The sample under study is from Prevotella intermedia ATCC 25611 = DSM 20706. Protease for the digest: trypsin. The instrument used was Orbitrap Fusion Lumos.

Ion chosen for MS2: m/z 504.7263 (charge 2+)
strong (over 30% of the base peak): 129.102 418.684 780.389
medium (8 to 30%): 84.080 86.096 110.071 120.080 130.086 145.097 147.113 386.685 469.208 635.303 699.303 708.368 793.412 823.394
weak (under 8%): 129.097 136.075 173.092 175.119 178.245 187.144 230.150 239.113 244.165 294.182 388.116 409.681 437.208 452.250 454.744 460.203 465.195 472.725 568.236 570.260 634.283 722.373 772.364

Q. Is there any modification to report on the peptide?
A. Yes, it carries oxidation on M6.

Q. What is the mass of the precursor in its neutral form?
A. A neutral mass of 1007.438 Da follows from (m/z − 1.00728) × 2.

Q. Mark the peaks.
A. 147.11 [y1] | 294.18 [y2] | 570.26 [y4] | 699.30 [y5] | 418.68 [y6^2] | 469.21 [y7^2] | 173.09 [b2] | 568.24 [b5] | 129.10 [y1-18] | 130.09 [y1-17] | 635.30 [y5-64] | 772.36 [y6-64] | 386.69 [y6-64^2] | 409.68 [y6-18^2] | 437.21 [y7-64^2] | 460.20 [y7-18^2] | 145.10 [a2] | 472.73 [precursor-64^2] | 84.08 [Imm-K-17] | 110.07 [Imm-H] | 120.08 [Imm-F]

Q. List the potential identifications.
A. ATHEEM[Oxidation]FK
Match confidence: confident, 99%
Could also be: none found

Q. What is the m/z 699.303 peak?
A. Assignment for m/z 699.303: y5, i.e. the last 5 residues (EEMFK), charge 1+.